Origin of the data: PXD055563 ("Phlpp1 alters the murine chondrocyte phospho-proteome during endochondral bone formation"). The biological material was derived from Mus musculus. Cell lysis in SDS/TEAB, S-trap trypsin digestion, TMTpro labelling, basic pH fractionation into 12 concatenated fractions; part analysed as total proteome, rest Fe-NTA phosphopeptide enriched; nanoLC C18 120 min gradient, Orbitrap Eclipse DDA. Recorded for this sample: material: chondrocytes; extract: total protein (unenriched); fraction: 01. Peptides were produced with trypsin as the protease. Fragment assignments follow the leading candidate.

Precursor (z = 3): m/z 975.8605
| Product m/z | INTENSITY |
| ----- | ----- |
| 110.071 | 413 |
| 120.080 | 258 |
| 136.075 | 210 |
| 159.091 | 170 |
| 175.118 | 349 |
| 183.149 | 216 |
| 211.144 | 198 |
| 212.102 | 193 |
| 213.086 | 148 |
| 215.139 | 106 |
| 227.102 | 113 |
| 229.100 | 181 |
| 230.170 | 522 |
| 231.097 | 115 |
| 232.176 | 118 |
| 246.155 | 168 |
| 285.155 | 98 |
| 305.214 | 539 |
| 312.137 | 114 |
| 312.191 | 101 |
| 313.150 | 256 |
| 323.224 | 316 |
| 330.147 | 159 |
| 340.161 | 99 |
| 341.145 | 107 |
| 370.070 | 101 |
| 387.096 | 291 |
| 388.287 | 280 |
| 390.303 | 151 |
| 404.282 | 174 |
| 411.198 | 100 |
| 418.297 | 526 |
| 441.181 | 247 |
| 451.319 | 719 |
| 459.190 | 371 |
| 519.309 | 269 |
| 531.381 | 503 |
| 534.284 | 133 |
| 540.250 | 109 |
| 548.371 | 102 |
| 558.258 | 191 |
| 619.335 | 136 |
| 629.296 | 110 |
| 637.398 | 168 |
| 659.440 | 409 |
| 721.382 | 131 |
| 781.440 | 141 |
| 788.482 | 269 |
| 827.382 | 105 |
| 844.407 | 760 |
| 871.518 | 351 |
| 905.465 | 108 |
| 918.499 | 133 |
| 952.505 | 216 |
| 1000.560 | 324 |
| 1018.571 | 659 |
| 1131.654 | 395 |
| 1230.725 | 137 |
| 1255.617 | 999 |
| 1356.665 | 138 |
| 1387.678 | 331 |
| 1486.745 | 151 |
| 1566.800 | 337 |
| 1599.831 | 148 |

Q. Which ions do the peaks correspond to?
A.
  175.118 y1 +R
  844.407 y7
  1255.617 y12
  1356.665 y13 +T
  1566.800 y15 +PL
  418.297 b1 +(tmtpro)-L
  531.381 b2 +L
  659.440 b3 +Q
  788.482 b4 +E
  1018.571 b6 +TE
  1131.654 b7 +L
  1230.725 b8 +V
  827.382 y7-17
  871.518 b5-18
  1000.560 b6-18
  390.303 a1
  312.191 PLT internal
  313.150 PSGA internal
  340.161 PNQ internal
  411.198 PNQA internal
  305.214 intact tag

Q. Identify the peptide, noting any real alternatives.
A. (tmtpro)-LLQETELVEPLTPSGAVPNQAQMR
Reliability: 0.99

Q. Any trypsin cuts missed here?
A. No, none.